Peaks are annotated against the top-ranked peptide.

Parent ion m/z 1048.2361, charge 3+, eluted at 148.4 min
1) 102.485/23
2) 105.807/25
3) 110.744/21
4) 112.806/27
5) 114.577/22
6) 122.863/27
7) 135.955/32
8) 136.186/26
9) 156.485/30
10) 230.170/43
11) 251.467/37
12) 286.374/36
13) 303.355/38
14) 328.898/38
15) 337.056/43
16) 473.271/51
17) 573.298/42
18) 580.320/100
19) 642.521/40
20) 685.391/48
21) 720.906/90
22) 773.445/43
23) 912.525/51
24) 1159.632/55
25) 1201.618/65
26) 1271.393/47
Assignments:
| m/z | ion |
|---|---|
| 912.525 | y9 |
| 1201.618 | y12 |
| 473.271 | b6²⁺ |
| 1159.632 | b8 |
| 580.320 | b8²⁺ |
| 685.391 | b10²⁺ |
| 720.906 | b11²⁺ |
| 230.170 | cleaved tag |
ID: [TMT6plex]-YRIPADVDPLAITSSLSSDGVLTVNGPR (0.60) / other (0.40)

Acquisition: Taxon: Felis catus. Conditions of this sample: material: kidney medulla. The proteins underwent trypsin digestion. Note that the instrument was Orbitrap Fusion Lumos.